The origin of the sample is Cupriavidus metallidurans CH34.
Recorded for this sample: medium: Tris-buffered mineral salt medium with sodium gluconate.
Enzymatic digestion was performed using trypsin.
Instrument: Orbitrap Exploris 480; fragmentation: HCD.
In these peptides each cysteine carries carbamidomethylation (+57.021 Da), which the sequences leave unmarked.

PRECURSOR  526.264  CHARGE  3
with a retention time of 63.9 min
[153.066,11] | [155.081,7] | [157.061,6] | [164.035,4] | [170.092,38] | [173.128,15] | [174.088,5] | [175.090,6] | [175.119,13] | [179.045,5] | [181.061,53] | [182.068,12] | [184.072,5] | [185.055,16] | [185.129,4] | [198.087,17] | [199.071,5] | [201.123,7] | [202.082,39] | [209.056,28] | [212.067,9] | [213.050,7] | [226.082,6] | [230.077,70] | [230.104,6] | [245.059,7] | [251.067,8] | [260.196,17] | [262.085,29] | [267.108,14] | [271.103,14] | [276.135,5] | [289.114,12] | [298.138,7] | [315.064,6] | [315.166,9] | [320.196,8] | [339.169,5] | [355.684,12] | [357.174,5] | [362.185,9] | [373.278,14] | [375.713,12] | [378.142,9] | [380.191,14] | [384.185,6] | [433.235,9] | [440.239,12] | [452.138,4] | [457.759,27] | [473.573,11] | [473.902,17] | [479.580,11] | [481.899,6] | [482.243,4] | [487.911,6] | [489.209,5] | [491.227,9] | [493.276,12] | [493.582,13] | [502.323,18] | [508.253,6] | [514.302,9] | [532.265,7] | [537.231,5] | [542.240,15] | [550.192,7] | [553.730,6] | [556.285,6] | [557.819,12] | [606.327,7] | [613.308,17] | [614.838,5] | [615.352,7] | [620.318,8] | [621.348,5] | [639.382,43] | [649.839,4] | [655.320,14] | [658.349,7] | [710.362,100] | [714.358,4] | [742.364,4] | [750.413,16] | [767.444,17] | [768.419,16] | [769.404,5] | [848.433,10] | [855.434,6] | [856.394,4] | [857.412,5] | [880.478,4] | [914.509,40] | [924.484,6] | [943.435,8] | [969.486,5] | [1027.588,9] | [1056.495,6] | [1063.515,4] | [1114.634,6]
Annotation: {"y2+": 260.196, "y3+": 373.278, "y4+": 502.323, "y5+": 639.382, "y5++": 320.196, "y6+": 767.444, "y7+": 914.509, "y7++": 457.759, "y8+": 1027.588, "y8++": 514.302, "y9+": 1114.634, "y9++": 557.819, "y10++": 614.838, "y11++": 658.349, "b2+": 262.085, "b5+": 550.192, "y6-NH3+": 750.413, "y6-NH3++": 375.713, "y10-NH3++": 606.327, "y11-NH3++": 649.839, "b2-CH4SO+": 198.087, "b2-NH3+": 245.059, "int SNS-H2O": 271.103, "int SNS": 289.114, "int NSL": 315.166, "int HEL-H2O": 362.185, "int HEL": 380.191, "int HELI": 493.276, "int QHEL": 508.253}
Potential peptides: {"NM[+15.9949]SNSLFQHELIK": "almost certain, 99%"}
Molecular formula: C68H109N19O22S | Calculated monoisotopic mass: 1575.7715 Da | Matched intensity: 33% | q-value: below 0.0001 | Neutral mass: 1575.770 Da | Order not fixed by the main ion series: N1-M2, I12-K13